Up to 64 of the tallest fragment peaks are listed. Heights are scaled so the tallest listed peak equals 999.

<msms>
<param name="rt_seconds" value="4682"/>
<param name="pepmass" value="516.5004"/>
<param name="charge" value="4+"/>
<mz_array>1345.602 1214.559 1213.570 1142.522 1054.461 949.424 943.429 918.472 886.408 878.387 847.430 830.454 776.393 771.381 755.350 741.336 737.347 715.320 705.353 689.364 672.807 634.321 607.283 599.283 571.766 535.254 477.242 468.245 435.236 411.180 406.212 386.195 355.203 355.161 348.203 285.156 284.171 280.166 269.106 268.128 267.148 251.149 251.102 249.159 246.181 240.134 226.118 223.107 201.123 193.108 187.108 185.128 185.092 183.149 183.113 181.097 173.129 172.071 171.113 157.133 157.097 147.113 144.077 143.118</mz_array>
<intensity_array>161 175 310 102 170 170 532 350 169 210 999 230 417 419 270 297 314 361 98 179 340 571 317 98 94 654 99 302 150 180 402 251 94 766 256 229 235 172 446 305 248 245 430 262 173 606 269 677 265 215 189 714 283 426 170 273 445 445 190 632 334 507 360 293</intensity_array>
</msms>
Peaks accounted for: 147.113 y1; 246.181 y2; 406.212 y3; 535.254 y4; 268.128 y4^2+; 634.321 y5; 771.381 y6; 386.195 y6^2+; 886.408 y7; 943.429 y8; 1142.522 y10; 571.766 y10^2+; 1213.570 y11; 607.283 y11^2+; 672.807 y12^2+; 741.336 y13^2+; 172.071 b2; 285.156 b3; 1054.461 y9-NH3; 267.148 b3-H2O; 355.161 b4-NH3; 144.077 a2; 348.203 int PLH; 411.180 int HMAA; 435.236 int SPLH
Interpretation: NGLSPLHMAAQGDHVEC(cam)VK (firm)
PTMs: carbamidomethylation on C17 | Chemical formula: C86H139N27O28S2 | Bonds covered: 14 of 18 | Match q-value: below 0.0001 | Protein's organism: Mus musculus

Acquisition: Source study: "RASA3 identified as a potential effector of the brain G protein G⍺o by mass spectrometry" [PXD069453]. Source species: Mus musculus. Sample conditions: material: whole brain lysate immunoprecipitate; treatment: anti-Gαo IP, GDP; dose: 100 µM nucleotide; extract: gel plug in-gel tryptic digest. Protease: trypsin. Spectra were recorded on Q Exactive Plus using HCD fragmentation.